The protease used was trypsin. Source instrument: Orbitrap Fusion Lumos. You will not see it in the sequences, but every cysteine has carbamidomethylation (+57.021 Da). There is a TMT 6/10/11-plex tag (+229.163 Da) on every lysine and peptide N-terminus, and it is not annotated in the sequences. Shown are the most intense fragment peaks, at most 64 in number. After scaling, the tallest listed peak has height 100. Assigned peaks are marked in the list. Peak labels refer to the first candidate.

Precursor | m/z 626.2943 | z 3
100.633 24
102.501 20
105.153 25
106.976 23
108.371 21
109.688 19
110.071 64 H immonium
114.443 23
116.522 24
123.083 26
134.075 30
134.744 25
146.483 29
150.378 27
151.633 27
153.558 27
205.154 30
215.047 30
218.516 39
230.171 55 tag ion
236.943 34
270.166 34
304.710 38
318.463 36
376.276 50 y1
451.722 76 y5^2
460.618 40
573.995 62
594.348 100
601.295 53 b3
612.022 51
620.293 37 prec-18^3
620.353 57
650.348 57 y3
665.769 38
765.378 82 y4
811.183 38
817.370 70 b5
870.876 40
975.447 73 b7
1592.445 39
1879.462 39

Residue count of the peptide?
Residues: 12.

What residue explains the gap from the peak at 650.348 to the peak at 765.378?
Here the gap is 115.030, a match for aspartate (D) with its residue mass of 115.027.

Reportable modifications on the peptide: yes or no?
No reportable modification.

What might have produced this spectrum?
{"NPCTDGTHDCNK": 0.99}

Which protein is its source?
Thrombospondin 1 (THBS1, A0ABI7YQD1), residues 648 to 659.

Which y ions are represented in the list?
y1, y3, y4 and y5.

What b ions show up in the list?
b3, b5 and b7.